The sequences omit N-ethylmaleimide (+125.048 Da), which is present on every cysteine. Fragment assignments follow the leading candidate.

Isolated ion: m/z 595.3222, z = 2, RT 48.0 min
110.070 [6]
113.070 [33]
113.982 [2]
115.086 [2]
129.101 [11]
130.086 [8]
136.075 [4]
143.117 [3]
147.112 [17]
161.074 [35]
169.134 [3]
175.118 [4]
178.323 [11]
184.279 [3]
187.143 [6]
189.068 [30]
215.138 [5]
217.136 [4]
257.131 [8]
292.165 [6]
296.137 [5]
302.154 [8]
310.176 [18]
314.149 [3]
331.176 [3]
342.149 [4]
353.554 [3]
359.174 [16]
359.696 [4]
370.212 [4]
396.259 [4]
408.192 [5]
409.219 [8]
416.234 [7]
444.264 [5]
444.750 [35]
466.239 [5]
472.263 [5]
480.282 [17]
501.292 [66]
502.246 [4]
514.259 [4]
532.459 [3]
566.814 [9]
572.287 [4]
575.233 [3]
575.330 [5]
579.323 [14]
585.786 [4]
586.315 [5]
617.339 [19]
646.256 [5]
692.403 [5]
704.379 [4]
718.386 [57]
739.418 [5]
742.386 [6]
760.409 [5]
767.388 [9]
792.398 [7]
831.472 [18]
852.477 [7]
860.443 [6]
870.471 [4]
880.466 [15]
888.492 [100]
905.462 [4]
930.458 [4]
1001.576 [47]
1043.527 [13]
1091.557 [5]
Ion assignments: 888.492 (y8); 501.292 (y9++); 718.386 (y6); 1001.576 (y9); 444.750 (y8++); 161.074 (a2); 189.068 (b2); 617.339 (y5); 310.176 (y2); 831.472 (y7); 480.282 (y4); 147.112 (y1); 359.174 (b4); 880.466 (b9); 1043.527 (b10); 129.101 (y1-H2O); 767.388 (b8); 566.814 (y10++); 130.086 (y1-NH3); 302.154 (b3); 409.219 (int. GITH); 852.477 (a9); 416.234 (y7++); 110.070 (imm H); 187.143 (int. IT-CO); 292.165 (y2-H2O); 586.315 (precursor-H2O++); 296.137 (int. THG); 472.263 (b5); 215.138 (int. IT); 444.264 (a5); 359.696 (y6++); 136.075 (imm Y); 870.471 (y8-H2O); 331.176 (a4)
Putative IDs:
* GMLGITHGIYK 0.99
Error: -2.2 ppm
Cleavages seen: 10 of 10
Specificity: one end was not made by the enzyme
Residues whose order the peaks leave open: none

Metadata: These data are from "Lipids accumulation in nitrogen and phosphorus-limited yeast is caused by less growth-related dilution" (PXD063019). The study covers Yarrowia lipolytica and Rhodotorula toruloides. Recorded for this sample: strain: IFO0880; material: cells; method: label-free data-dependent acquisition, Orbitrap Fusion Lumos. Peptides were produced with trypsin as the protease. MS/MS fragmentation: HCD.